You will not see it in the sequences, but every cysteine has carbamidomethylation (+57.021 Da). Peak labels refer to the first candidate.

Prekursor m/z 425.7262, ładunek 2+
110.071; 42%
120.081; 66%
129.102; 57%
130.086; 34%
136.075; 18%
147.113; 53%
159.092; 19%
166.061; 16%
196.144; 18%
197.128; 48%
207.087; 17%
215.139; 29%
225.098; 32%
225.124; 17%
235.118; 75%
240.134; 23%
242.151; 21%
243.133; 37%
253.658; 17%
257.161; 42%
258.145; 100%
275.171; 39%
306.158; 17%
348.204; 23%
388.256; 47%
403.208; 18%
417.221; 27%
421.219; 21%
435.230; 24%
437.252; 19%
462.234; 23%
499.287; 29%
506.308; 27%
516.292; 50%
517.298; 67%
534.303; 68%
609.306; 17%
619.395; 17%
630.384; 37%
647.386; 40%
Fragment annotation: y3 at 421.219; y5 at 609.306; b2 at 242.151; b2-NH3 at 225.124; p-NH3++ at 417.221
Peptide: QLSTVM(+15.99)R
Confidence in the match: uncertain, 45%
Runners-up: nothing close
Precursor neutral mass: 849.438 Da
Probably mixed in: LPHSVLLEIQK/3 at m/z 426.26, with y1 at 147.113; y2 at 275.171; b3 at 348.204; y3 at 388.256; y4 at 517.298; b5 at 534.303; y5 at 630.384; b6 at 647.386

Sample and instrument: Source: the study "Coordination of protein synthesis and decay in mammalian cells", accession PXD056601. The sample was taken from Mus musculus. Proteins were subjected to digestion with trypsin. Mass spectrometer: Orbitrap Exploris 480. Fragmentation method: HCD.